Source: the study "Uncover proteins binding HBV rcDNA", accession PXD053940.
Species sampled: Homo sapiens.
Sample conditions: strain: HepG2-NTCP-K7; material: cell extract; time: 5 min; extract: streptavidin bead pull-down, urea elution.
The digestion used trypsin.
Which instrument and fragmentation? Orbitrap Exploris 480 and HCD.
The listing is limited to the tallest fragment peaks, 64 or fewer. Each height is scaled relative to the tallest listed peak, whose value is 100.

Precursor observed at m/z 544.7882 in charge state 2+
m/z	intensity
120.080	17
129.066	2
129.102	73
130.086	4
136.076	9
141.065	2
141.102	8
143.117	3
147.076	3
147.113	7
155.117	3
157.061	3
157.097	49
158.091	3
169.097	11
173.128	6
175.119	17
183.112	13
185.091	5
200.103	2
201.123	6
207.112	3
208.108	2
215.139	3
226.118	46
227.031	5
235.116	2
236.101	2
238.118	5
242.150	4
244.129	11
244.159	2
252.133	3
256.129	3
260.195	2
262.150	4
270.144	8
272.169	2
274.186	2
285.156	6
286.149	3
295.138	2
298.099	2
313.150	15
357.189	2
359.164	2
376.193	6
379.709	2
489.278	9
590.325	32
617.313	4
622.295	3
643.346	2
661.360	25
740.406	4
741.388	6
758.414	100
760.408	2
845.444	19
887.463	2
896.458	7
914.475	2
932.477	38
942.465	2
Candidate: [Carbamyl]-LSSPATLNSR
ID confidence: 0.90
Modified residues: carbamylation on the N-terminus
Calculated monoisotopic mass: 1087.5622 Da
Precursor error: -0.3 ppm
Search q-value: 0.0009
Protein match: Trypsin (P00761)
Protein positions: 98-107
Species: Sus scrofa
Observed mass: 1087.562 Da
Order not shown by the fragments: none
Fragment ions:
a1 129.102
PA-CO internal 141.102
b1 157.097
y1-NH3 158.091
PA internal 169.097
y1 175.119
SP internal 185.091
TL internal 215.139
b2-H2O 226.118
SPA-H2O internal 238.118
b2 244.129
PAT-H2O internal 252.133
SPA internal 256.129
y2 262.150
PAT internal 270.144
b3-H2O 313.150
y3-NH3 359.164
y3 376.193
y7++ 379.709
y4 489.278
y5 590.325
y6-H2O 643.346
y6 661.360
y7-H2O 740.406
y7-NH3 741.388
y7 758.414
y8 845.444
y9 932.477